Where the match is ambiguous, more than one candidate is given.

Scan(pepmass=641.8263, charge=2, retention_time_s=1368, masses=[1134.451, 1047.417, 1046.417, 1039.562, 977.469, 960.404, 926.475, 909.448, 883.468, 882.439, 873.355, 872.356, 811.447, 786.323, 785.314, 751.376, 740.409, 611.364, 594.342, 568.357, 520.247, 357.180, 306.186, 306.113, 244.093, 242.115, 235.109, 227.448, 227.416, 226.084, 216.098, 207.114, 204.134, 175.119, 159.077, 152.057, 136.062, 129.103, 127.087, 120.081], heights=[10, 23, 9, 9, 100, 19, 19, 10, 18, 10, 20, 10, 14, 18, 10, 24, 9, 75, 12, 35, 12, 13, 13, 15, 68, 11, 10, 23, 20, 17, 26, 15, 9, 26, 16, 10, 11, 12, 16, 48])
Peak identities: 175.119 [y1], 611.364 [y5], 306.186 [y5(2+)], 740.409 [y6], 811.447 [y7], 926.475 [y8], 1039.562 [y9], 244.093 [b2], 357.180 [b3], 594.342 [y5-17], 909.448 [y8-17], 226.084 [b2-18], 216.098 [a2]
Candidate peptides:
1. NEIDAEPPAK(carb)R (prob. 90%)
Mods: carbamylation on K10
Elemental formula: C53H87N17O20
Theoretical neutral mass: 1281.6313 Da
Explained intensity: 37%
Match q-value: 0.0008
Protein: Ribosome biogenesis protein BRX1 homolog (BRIX1, Q8TDN6)
Taxon: Homo sapiens
Order not shown by the fragments: N1-E2, P7-K10

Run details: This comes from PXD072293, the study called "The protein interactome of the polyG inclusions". organism=Homo sapiens. The study identifies proteins associated with polyG intranuclear inclusions, relevant to neuronal intranuclear inclusion disease. HEK293T cells expressing nuclear-localized polyG–EGFP were lysed and the inclusions were purified by differential centrifugation and high-salt and sarcosyl washes, then analysed by proteomics. The sample: strain: HEK293T; material: cells; genotype: nuclear polyG-EGFP overexpression; treatment: transfection with polyG-EGFP plasmid; time: 48 hours post transfection; extract: purified sarcosyl-insoluble inclusion fraction. Protease used: trypsin. Recorded with HCD fragmentation (instrument: timsTOF Pro).